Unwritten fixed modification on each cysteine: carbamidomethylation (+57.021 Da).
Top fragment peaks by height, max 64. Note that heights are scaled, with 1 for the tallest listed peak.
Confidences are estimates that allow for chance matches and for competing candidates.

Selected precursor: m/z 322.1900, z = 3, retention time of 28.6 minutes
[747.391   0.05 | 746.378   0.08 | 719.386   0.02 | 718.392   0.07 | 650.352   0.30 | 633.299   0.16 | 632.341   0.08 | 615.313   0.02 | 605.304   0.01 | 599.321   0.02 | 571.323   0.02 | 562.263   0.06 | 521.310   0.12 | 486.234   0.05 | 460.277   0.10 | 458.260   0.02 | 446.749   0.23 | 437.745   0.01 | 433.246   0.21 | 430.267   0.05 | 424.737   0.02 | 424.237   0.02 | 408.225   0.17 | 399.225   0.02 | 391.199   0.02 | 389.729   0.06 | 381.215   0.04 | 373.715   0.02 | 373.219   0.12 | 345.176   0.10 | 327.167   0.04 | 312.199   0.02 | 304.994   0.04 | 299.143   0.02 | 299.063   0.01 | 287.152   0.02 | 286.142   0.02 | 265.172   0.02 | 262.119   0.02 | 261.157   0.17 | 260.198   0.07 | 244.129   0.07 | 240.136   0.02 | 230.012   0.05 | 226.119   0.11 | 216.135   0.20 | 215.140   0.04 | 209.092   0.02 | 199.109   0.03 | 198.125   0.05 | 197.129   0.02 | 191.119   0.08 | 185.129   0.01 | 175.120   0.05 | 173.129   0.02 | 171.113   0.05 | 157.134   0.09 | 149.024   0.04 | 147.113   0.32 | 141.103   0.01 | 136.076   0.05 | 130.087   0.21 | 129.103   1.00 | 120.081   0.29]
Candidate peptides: {"VSKEIFNK": 0.90}
Explained intensity: 59%
Bond coverage: 7 of 7
Species: Homo sapiens
Measured neutral mass: 963.548 Da
Marked peaks:
120.08	Imm-F
129.10	y1-18
130.09	y1-17
147.11	y1
244.13	y2-17
261.16	y2
327.17	int. SKE-18
345.18	int. SKE
381.22	y6-17(2+)
389.73	y6(2+)
391.20	y3-17
408.23	y3
424.24	y7-18(2+)
424.74	y7-18(2+) isotope
433.25	y7(2+)
458.26	int. SKEI
521.31	y4
632.34	y5-18
650.35	y5

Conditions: The analysed material came from Homo sapiens. Proteolysis: trypsin. Fragmentation mode: HCD.